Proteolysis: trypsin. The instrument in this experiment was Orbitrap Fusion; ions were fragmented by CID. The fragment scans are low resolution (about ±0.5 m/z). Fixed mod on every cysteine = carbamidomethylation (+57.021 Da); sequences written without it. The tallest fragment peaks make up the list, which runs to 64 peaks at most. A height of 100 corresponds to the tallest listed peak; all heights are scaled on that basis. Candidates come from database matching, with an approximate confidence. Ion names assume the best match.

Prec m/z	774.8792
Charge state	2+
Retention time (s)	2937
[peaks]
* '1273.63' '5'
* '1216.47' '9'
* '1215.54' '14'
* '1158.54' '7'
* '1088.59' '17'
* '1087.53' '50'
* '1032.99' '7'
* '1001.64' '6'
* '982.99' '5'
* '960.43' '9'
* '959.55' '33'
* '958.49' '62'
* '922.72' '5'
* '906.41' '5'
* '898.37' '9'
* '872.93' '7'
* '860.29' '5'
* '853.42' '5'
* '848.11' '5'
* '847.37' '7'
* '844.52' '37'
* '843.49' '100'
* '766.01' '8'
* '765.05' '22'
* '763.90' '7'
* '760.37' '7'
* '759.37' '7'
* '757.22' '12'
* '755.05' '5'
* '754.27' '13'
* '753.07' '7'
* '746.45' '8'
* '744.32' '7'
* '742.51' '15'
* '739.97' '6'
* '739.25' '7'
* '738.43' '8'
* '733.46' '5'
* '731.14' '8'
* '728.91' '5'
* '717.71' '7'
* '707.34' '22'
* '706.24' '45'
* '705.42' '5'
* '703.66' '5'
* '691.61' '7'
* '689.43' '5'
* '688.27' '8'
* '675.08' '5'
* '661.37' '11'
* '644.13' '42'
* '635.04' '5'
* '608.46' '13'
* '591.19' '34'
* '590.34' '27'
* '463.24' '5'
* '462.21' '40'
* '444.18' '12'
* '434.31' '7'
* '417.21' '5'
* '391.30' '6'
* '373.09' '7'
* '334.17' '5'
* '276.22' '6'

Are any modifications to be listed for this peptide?
Modifications to report: none.

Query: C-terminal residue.
R, that is, arginine.

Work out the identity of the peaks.
mz,ion
276.22,y2 +TR
590.34,y5 +QSV
689.43,y6 +V
746.45,y7 +G
843.49,y8 +P
958.49,y9 +D
1087.53,y10 +E
1158.54,y11 +A
1215.54,y12 +G
608.46,y12 2+
644.13,y13 2+ +A
334.17,b3 +DFA
391.30,b4 +G
591.19,b6 +AE
706.24,b7 +D
860.29,b9 +PG
1273.63,b13
373.09,b4-H2O
444.18,b5-H2O
688.27,b7-H2O
434.31,a5
462.21,b5 or y4
707.34,b7 13C
844.52,y8 13C
959.55,y9 13C
1088.59,y10 13C
1216.47,y12 13C

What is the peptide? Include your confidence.
- DFAGAEDPGVQSVTR - 0.99

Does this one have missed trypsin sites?
Zero missed sites.

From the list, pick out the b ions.
b3, b4, b6, b7, b9 and b13.